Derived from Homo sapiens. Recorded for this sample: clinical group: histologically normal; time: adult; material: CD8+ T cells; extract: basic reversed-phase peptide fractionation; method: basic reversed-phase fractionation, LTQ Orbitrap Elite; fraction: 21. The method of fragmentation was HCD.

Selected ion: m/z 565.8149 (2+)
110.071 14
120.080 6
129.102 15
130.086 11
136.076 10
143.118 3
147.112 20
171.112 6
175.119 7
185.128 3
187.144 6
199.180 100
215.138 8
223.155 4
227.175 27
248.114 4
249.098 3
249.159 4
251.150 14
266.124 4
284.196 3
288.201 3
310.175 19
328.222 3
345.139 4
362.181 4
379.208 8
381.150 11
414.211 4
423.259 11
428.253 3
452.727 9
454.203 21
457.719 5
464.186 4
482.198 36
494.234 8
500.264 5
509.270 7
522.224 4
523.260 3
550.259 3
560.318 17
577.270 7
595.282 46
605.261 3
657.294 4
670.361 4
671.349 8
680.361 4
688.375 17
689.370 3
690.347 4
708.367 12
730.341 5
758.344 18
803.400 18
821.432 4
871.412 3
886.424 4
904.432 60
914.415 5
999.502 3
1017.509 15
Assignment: LLTDQHLYK
Reliability: secure, 99%
Molecular formula: C52H83N13O15
Theoretical neutral mass: 1129.6132 Da
Matched intensity: 60%
Cleavages seen: 8 of 8
From protein: Unconventional myosin-Ig (MYO1G, B0I1T2)
Protein positions: 890-898
Order taken from the database: none
Annotation:
| m/z | ion |
|---|---|
| 110.071 | immonium H |
| 129.102 | y1-H2O |
| 130.086 | y1-NH3 |
| 136.076 | immonium Y |
| 147.112 | y1 |
| 187.144 | internal-LT-CO |
| 199.180 | a2 |
| 215.138 | internal-LT |
| 223.155 | internal-HL-CO |
| 227.175 | b2 |
| 251.150 | internal-HL |
| 266.124 | internal-QH |
| 310.175 | y2 |
| 328.222 | b3 |
| 345.139 | internal-TDQ |
| 379.208 | internal-QHL |
| 381.150 | internal-DQH |
| 414.211 | internal-HLY |
| 423.259 | y3 |
| 452.727 | y7^2 |
| 482.198 | internal-TDQH |
| 494.234 | internal-DQHL |
| 500.264 | y8-H2O^2 |
| 509.270 | y8^2 |
| 560.318 | y4 |
| 671.349 | y5-NH3 |
| 688.375 | y5 |
| 708.367 | b6 |
| 803.400 | y6 |